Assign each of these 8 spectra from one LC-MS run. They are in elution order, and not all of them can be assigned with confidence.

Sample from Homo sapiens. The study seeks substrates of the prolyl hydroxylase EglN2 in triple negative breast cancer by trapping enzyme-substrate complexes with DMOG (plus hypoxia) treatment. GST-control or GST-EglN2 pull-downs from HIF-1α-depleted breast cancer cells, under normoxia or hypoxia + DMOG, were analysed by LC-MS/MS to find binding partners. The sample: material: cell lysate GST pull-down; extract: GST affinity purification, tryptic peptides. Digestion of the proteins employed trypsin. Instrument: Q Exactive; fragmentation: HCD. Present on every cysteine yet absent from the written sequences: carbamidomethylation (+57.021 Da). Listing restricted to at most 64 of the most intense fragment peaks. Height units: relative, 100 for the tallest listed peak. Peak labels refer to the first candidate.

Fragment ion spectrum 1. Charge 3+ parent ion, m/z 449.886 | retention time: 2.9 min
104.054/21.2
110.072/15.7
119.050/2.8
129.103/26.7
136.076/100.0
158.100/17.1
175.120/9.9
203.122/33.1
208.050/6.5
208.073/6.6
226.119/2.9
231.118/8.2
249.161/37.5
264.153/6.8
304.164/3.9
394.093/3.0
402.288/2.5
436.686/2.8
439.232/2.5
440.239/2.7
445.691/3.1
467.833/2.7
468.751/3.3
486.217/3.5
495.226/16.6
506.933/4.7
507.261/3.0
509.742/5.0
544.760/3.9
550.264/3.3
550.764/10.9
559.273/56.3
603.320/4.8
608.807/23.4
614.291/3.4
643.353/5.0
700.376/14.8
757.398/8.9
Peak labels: nothing assigned
Best match: unidentified

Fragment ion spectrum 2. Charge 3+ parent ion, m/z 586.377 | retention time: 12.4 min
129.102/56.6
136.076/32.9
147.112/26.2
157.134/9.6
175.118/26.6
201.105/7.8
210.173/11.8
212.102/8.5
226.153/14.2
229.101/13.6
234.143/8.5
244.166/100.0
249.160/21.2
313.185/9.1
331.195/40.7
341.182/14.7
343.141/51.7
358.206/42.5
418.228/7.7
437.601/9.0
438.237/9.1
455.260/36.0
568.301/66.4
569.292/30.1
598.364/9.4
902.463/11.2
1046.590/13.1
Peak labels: nothing assigned
Best match: unidentified

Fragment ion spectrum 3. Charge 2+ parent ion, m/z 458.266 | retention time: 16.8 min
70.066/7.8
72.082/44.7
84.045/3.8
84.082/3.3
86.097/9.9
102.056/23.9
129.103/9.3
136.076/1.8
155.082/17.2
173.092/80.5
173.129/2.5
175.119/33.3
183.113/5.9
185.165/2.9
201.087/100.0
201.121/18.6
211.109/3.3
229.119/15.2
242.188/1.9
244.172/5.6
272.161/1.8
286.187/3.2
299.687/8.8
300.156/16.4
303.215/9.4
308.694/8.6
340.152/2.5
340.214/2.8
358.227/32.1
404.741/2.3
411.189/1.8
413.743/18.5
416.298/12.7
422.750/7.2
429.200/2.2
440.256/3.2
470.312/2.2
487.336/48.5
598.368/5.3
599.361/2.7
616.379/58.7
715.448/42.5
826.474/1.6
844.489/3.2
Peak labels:
- 303.215: y2 +RK
- 487.336: y4 +LA
- 244.172: y4++
- 616.379: y5 +E
- 308.694: y5++
- 715.448: y6 +V
- 358.227: y6++
- 201.087: b2 +EA
- 300.156: b3 +V
- 429.200: b4 +E
- 129.103: y1-H2O
- 286.187: y2-NH3
- 470.312: y4-NH3
- 598.368: y5-H2O
- 299.687: y5-H2O++
- 411.189: b4-H2O
- 102.056: a1
- 173.092: a2
- 272.161: a3
- 211.109: internal VE-H2O
- 229.119: internal VE
- 72.082: immonium V
- 84.045: immonium E-H2O
- 84.082: immonium K-NH3
- 86.097: immonium L/I
Best match: EAVELARK
ID confidence: low, 40%
Not ruled out: AEVELARK [very low, 30%]
These differ by one swap of neighbours.

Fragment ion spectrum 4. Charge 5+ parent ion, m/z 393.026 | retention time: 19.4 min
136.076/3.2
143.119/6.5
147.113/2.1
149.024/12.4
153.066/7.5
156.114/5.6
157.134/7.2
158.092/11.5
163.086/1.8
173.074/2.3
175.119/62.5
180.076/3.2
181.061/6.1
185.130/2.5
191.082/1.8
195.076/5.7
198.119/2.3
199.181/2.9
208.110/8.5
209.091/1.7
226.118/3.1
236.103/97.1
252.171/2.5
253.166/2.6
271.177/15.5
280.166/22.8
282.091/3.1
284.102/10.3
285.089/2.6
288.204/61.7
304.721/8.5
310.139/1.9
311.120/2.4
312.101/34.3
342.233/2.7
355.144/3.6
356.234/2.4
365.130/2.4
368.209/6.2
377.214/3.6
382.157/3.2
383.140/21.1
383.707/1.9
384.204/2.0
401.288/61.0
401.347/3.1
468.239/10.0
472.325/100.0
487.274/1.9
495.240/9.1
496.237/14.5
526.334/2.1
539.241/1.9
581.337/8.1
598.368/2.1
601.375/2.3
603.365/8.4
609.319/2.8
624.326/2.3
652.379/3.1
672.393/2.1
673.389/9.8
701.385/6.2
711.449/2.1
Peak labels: nothing assigned
Best match: none found

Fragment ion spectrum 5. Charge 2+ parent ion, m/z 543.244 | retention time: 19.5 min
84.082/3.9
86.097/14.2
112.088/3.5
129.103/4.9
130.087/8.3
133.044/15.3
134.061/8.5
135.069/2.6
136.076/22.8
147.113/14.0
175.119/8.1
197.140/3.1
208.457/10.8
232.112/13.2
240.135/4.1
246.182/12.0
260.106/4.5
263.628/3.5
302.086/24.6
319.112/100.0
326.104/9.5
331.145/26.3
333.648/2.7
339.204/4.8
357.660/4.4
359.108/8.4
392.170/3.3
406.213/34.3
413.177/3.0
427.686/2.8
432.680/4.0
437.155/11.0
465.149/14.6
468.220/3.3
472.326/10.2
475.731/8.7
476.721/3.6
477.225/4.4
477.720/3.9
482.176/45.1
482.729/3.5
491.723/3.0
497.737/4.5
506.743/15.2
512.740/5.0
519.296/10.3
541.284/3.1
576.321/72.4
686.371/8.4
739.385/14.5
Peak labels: nothing assigned
Best match: no confident match

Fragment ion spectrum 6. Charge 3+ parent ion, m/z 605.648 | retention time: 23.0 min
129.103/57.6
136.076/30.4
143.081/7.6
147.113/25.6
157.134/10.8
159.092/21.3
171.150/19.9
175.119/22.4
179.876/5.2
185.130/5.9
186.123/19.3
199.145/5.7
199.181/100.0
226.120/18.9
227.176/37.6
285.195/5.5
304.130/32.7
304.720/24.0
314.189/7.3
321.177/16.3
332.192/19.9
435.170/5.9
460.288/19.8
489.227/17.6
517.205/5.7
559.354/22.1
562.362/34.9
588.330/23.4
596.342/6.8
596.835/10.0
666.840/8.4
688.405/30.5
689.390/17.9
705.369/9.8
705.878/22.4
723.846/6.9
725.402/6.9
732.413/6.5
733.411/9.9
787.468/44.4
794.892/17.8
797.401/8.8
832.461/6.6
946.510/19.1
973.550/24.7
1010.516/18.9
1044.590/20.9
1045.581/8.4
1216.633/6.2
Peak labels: nothing assigned
Best match: no peptide assigned

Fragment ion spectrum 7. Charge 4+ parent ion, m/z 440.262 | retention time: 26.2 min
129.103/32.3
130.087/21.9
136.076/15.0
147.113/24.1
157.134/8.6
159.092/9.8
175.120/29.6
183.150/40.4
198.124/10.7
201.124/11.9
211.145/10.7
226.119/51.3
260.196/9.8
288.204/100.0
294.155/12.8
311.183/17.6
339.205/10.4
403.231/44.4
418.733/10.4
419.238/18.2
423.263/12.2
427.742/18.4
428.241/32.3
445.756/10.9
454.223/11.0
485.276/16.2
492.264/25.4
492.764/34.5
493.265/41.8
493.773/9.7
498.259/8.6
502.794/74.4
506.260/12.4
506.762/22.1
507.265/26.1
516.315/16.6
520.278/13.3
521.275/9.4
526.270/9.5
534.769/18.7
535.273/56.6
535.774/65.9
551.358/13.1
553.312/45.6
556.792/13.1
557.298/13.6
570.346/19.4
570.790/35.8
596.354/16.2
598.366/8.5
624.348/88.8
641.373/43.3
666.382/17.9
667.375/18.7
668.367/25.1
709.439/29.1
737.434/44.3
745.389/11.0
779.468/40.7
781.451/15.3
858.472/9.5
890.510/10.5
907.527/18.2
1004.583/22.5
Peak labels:
- 175.120: y1 +R
- 624.348: y6
- 737.434: y7 +I
- 1004.583: y10 +GPL
- 502.794: y10++
- 211.145: b2 +LP
- 890.510: b9-H2O
- 445.756: b9-H2O++
- 183.150: a2
Best match: LPNKTISGPLIPPASPR
ID confidence: low, 50%

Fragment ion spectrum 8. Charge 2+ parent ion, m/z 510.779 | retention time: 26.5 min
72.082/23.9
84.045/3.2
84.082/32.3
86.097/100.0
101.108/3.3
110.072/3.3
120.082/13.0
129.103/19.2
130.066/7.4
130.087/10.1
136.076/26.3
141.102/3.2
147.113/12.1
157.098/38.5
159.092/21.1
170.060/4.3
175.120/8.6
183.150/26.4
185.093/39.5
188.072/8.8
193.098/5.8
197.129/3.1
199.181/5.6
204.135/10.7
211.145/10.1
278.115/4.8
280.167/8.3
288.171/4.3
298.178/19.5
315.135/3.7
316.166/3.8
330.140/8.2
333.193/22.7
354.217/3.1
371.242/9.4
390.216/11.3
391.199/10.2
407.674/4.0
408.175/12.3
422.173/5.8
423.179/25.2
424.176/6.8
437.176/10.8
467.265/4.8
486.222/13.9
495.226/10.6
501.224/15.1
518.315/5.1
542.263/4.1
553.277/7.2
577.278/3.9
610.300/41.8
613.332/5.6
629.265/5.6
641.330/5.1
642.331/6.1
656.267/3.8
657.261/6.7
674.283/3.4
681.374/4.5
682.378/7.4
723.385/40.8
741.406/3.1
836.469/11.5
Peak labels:
- 175.120: y1 +R
- 390.216: y3 +QS
- 723.385: y6 +YGL
- 836.469: y7 +L
- 467.265: y8++ +P
- 185.093: b2 +SP
- 298.178: b3 +L
- 280.167: b3-H2O
- 613.332: b6-H2O
- 741.406: b7-H2O
- 157.098: a2
- 84.045: immonium Q-NH3
- 86.097: immonium L/I
- 136.076: immonium Y
Best match: SPLYGLQSR
ID confidence: low, 55%